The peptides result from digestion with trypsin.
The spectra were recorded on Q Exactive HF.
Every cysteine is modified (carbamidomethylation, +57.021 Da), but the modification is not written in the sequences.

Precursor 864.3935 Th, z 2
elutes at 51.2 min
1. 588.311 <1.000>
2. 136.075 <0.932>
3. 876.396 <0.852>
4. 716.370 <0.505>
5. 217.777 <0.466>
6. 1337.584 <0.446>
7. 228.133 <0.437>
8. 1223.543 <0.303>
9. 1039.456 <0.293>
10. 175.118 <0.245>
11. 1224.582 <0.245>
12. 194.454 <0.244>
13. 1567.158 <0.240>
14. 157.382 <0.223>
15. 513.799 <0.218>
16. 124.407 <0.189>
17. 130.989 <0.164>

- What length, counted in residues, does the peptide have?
  Residues: 17.

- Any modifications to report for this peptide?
  None.

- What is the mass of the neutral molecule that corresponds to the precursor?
  1726.772 Da, which is the difference m/z − 1.00728 multiplied by 2.

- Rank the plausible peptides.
  GGLYGGPSYCGAPTSQR
Match confidence: very high, 99%

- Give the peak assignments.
  588.311 [y5], 136.075 [Y immonium], 876.396 [y8], 716.370 [y7], 1337.584 [y13], 228.133 [b3], 1223.543 [y11], 1039.456 [y9], 175.118 [y1]

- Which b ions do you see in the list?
  b3.